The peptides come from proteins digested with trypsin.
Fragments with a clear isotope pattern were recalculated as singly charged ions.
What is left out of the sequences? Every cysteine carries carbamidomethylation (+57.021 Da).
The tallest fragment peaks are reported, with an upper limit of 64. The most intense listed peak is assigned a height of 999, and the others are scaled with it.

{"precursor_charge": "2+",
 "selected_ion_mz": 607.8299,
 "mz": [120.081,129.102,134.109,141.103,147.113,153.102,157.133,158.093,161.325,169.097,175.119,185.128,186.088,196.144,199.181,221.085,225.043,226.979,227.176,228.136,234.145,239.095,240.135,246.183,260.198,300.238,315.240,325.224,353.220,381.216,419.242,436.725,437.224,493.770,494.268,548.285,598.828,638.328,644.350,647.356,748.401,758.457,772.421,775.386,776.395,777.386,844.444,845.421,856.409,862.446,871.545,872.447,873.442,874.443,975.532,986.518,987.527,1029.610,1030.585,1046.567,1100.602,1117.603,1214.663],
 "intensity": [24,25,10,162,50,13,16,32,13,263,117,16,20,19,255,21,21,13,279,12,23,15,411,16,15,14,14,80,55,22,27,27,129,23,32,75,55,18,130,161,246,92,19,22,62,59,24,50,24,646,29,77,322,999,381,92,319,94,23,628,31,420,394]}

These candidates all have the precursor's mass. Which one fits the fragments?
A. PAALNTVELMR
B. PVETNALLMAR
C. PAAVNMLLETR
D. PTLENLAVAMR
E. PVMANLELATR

A, sequence PAALNTVELMR. Count of matched b and y ions: 12 for A, 2 for B, 6 for C, 2 for D and 2 for E.

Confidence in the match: firm, 99%
Ions assigned: 141.103 -> a(2), 157.133 -> internal AL-CO, 158.093 -> y(1)-NH3, 169.097 -> b(2), 175.119 -> y(1), 185.128 -> internal AL, 228.136 -> internal LN, 240.135 -> b(3), 325.224 -> a(4), 353.220 -> b(4), 419.242 -> y(3), 548.285 -> y(4), 598.828 -> parent-H2O^2, 647.356 -> y(5), 748.401 -> y(6), 844.444 -> y(7)-H2O, 845.421 -> y(7)-NH3, 862.446 -> y(7), 975.532 -> y(8), 1046.567 -> y(9), 1117.603 -> y(10), 1214.663 -> parent